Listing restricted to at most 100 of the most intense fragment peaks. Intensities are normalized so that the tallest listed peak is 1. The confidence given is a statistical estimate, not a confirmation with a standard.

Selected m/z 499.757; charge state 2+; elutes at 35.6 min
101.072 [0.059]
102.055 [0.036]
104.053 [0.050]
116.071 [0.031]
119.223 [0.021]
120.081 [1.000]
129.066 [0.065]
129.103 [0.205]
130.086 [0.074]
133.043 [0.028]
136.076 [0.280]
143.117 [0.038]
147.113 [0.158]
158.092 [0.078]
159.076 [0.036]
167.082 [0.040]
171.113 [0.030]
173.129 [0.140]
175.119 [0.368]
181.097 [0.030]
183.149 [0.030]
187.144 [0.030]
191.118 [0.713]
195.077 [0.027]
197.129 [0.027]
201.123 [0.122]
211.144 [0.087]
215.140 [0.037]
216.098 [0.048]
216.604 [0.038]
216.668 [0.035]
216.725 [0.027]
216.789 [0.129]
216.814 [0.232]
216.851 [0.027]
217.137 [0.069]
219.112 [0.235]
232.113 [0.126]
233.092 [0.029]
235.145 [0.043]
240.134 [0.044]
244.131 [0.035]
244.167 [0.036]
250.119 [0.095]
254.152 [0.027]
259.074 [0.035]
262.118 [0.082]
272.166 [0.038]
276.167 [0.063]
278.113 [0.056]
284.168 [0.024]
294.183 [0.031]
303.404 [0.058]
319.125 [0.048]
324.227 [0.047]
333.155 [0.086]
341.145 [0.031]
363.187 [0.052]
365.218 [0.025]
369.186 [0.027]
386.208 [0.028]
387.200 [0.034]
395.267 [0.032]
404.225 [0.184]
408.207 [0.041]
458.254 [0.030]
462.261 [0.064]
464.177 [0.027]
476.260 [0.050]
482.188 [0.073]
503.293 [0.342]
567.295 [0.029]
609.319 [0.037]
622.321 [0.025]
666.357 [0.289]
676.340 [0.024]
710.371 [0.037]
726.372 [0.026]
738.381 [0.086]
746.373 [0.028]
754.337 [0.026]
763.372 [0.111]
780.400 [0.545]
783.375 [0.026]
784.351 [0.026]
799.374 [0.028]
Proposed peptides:
  AFNYVQTR (confidence 99%)
Modifications: none
Calculated monoisotopic mass: 997.4981 Da
Cleavages seen: 6 of 7
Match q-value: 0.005
From protein: Prolactin-inducible protein homolog (Pip, P02816)
Organism: Mus musculus
Observed mass: 997.499 Da
Fragment matches: 101.072 (immonium Q) | 120.081 (immonium F) | 136.076 (immonium Y) | 158.092 (y1-NH3) | 175.119 (y1) | 191.118 (a2) | 219.112 (b2) | 250.119 (int(NY-CO)) | 262.118 (int(FN)) | 276.167 (y2) | 278.113 (int(NY)) | 333.155 (b3) | 387.200 (y3-NH3) | 404.225 (y3) | 503.293 (y4) | 666.357 (y5) | 763.372 (y6-NH3) | 780.400 (y6)

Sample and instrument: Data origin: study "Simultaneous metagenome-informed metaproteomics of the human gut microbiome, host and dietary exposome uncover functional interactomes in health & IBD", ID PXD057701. Species in the dataset: Homo sapiens and Mus musculus. Stool lysed in 5% SDS, S-trap tryptic digestion, Oasis HLB cleanup; nanoUPLC HSS T3 C18, 155 min gradient; Q Exactive HF-X data-dependent Top10 label-free acquisition. Digestion enzyme: trypsin. Dissociation method: HCD.